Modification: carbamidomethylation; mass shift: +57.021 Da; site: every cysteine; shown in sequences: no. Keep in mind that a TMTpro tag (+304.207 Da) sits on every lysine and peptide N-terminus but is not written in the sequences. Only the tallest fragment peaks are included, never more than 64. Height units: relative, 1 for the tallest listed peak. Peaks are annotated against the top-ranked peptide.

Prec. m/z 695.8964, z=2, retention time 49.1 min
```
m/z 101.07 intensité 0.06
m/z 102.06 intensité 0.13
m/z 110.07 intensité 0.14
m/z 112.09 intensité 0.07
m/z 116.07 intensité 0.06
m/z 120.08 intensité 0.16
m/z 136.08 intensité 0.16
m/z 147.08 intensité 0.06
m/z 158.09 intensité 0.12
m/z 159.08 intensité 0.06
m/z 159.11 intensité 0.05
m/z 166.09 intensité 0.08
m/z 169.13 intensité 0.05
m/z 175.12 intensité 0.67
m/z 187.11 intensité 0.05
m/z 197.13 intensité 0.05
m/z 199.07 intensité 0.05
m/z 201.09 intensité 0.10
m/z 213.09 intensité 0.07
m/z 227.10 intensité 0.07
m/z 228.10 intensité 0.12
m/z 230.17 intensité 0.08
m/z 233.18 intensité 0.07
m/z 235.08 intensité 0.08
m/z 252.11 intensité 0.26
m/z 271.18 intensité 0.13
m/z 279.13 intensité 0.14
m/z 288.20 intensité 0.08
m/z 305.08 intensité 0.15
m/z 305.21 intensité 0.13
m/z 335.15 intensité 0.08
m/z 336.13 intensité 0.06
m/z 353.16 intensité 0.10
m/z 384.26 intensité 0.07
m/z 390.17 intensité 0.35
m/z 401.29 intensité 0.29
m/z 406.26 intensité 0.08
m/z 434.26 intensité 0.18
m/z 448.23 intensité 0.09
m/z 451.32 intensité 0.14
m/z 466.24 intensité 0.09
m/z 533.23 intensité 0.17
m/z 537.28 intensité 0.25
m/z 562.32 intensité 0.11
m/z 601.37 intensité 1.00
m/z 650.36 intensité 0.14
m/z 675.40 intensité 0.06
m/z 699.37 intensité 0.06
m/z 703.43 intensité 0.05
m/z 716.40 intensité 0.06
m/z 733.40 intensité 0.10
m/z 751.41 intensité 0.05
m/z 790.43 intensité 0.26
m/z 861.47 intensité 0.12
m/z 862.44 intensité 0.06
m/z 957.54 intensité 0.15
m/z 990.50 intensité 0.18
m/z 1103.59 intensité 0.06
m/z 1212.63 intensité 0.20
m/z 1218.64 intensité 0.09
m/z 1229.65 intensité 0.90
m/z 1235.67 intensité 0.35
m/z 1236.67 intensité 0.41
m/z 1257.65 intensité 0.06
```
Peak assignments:
601.37  y_5+
175.12  y_1+
401.29  y_3+
790.43  b_4+
990.50  b_6+
434.26  b_1+
957.54  y_8+
305.21  intact tag
102.06  Imm-E
271.18  y_2-NH3+
158.09  y_1-NH3+
861.47  b_5+
562.32  b_2+
288.20  y_2+
406.26  a_1+
112.09  Imm-R-NH3
384.26  y_3-NH3+
699.37  y_6-NH3+
101.07  Imm-Q
675.40  b_3+
1103.59  b_7+
716.40  y_6+
Matches: {"EQLDAELLR": "99%"}
PTMs: only the fixed ones; Formula: C54[13C]7H104N14[15N]2O20; Calculated mass: 1389.7788 Da; Mass error: -0.4 ppm; Explained intensity: 41%; Bonds covered: 8 of 8; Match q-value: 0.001; Source protein: DNA-directed RNA polymerase I subunit RPA43 (POLR1F, Q3B726); Location: 73-81

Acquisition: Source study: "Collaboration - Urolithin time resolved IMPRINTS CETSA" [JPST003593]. Sampled organism(s): Homo sapiens. Time-resolved IMPRINTS-CETSA was used to profile changes in protein thermal stability and abundance in HEK293 cells treated with urolithin. Cells from three biological replicates treated with DMSO or urolithin for 30 min, 2 h, 6 h and 12 h were heated and multiplexed with TMT16 labels, and each multiplex was fractionated before LC-MS. The sample: strain: HEK293; material: cells; fraction: 2. Enzyme used for proteolysis: trypsin. For these measurements the instrument was Q Exactive and fragmentation was done by HCD.